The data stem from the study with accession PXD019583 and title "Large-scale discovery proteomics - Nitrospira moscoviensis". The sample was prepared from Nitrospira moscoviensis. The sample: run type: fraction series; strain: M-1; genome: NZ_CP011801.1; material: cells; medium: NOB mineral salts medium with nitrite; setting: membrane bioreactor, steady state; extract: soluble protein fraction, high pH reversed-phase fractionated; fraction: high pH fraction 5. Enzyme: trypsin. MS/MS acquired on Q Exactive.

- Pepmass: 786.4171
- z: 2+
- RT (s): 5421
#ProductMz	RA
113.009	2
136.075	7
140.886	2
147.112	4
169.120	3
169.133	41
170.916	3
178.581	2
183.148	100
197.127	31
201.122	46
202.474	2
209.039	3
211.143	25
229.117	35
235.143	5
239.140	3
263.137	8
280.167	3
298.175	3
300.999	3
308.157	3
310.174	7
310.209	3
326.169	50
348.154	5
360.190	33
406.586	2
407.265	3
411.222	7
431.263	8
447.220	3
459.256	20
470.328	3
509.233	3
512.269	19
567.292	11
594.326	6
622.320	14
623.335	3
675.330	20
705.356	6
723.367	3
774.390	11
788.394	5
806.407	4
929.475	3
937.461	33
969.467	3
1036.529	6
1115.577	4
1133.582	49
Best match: DLPIPVYVYTTYK - 99%
PTMs: none
Calculated mass: 1570.8283 Da
Mass error: -5.5 ppm
Share of listed intensity explained: 87%
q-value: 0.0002
Source protein: Appr-1-p processing enzyme family protein (NITMOv2_0033, A0A0K2G7B8)
Position in protein: 141-153
Measured neutral mass: 1570.820 Da
Peak annotations: y1+ at 147.112, y2+ at 310.174, y3+ at 411.222, y4+ at 512.269, y5+ at 675.330, y7+ at 937.461, y8+ at 1036.529, y9+ at 1133.582, y9++ at 567.292, b2+ at 229.117, b3+ at 326.169, y9-H2O+ at 1115.577, b3-H2O+ at 308.157, a2+ at 201.122, a3+ at 298.175, int. PV-CO at 169.133, int. LP-CO at 183.148, int. PV at 197.127, int. LP at 211.143, int. VY-CO at 235.143, int. VY at 263.137, int. IPV at 310.209, int. PVY at 360.190, int. PIPV at 407.265, int. PVYV at 459.256, int. PVYVY at 622.320, int. PVYVYT at 723.367, imm Y at 136.075